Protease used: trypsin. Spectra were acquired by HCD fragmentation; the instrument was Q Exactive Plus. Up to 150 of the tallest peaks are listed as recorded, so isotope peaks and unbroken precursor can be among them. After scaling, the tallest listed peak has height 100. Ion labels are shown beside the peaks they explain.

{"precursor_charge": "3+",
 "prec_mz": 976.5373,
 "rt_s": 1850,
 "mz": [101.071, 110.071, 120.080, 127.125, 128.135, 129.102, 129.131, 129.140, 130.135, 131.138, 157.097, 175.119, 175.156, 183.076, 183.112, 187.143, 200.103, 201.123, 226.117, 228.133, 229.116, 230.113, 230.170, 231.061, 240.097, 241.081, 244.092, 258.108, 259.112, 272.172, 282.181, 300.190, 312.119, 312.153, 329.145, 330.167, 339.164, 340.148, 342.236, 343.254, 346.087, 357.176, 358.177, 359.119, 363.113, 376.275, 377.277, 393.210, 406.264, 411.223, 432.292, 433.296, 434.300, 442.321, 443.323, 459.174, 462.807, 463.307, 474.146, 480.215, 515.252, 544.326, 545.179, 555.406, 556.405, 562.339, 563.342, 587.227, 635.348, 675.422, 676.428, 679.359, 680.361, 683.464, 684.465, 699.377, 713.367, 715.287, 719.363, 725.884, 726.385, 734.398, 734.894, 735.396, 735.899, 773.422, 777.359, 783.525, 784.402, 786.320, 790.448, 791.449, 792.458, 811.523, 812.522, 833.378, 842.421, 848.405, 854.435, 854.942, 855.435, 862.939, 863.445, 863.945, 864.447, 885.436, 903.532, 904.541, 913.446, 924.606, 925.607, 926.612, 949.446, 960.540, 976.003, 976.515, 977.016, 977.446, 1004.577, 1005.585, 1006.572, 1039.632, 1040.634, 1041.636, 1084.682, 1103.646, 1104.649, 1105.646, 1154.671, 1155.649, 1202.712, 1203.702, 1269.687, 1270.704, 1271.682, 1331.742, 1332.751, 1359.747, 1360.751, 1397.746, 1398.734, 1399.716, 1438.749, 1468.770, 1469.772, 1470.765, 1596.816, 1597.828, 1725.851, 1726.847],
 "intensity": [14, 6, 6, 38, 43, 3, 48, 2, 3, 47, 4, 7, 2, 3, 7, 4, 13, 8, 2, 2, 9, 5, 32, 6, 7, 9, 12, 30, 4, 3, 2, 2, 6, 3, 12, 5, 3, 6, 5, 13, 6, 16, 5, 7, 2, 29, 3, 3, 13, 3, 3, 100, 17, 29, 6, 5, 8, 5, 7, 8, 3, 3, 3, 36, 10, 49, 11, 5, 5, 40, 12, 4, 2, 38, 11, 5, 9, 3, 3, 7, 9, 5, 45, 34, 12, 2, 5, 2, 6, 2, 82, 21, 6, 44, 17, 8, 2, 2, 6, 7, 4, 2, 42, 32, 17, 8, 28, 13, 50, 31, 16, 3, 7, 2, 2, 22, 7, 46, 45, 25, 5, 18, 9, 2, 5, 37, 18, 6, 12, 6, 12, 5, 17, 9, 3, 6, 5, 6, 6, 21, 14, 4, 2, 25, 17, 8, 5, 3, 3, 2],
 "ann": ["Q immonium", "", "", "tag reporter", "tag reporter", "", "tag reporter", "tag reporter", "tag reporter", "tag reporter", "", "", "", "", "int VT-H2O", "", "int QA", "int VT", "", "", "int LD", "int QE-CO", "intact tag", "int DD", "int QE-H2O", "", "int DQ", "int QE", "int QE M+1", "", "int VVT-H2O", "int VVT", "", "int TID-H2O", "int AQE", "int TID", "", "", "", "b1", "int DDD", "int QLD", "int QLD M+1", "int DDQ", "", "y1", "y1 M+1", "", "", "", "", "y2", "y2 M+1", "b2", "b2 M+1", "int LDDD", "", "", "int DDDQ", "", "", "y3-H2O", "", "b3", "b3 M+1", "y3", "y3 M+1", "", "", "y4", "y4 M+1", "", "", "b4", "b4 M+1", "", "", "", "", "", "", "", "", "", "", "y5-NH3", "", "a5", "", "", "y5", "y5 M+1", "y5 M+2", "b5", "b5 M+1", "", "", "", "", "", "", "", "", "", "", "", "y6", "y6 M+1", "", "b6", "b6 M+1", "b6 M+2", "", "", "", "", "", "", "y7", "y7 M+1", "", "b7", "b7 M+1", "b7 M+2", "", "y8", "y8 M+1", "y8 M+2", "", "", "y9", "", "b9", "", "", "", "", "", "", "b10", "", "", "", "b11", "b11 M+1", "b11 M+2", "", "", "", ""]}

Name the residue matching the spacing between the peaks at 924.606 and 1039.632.
Gap 115.026: aspartate (D), residue mass 115.027.

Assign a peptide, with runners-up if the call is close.
(+229.16)-LVLQQLDDDQAQEVVTIDLEGK(+229.16)
Confidence in the match: 99%

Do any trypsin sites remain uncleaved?
It has none.

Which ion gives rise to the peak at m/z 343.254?
The peak at m/z 343.254 is b1: the first residue (L), charge 1+.

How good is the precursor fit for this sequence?
theoretical_mz=976.5374; error=-0.1 ppm.